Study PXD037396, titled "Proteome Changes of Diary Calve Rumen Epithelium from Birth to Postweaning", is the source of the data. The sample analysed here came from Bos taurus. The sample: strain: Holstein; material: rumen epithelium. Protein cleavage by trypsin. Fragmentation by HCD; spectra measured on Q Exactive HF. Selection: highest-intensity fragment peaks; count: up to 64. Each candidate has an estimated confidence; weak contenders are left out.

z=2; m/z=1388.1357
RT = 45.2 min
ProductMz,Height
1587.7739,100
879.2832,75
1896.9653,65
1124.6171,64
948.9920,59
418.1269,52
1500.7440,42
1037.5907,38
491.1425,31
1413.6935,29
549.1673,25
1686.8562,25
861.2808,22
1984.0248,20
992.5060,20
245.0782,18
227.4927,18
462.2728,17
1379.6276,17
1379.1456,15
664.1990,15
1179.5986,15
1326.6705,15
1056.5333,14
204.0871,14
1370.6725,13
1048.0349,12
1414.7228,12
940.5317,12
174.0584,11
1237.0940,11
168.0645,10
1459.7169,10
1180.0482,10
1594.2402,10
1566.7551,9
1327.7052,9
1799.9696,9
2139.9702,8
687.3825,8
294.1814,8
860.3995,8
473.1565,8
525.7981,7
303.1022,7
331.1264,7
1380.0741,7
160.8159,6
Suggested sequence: [Acetyl]-MEDMDQSPLVSSSSDSPPRPQPAFK
Probability correct: 99%
Monoisotopic mass: 2774.2527 Da
Share of listed intensity explained: 82%
Bond coverage: 18 of 24
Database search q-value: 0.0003
Protein's organism: Bos taurus
Precursor neutral mass: 2774.257 Da
Order not shown by the fragments: P8-L9, S14-D15, P18-R19, P20-Q21, P22-A23, F24-K25
Peak assignments: 174.0584 (b1), 245.0782 (ED internal), 294.1814 (y2), 303.1022 (b2), 331.1264 (DQS internal), 418.1269 (b3), 462.2728 (y4), 491.1425 (EDMD internal), 549.1673 (b4), 664.1990 (b5), 687.3825 (y6), 861.2808 (b7-H2O), 879.2832 (b7), 940.5317 (y8), 948.9920 (y18^2), 992.5060 (y19^2), 1037.5907 (y9), 1048.0349 (y20-NH3^2), 1056.5333 (y20^2), 1124.6171 (y10), 1237.0940 (y23^2), 1326.6705 (y12), 1379.1456 (prec-H2O^2), 1379.6276 (prec-NH3^2), 1413.6935 (y13), 1500.7440 (y14), 1587.7739 (y15), 1686.8562 (y16), 1896.9653 (y18), 1984.0248 (y19)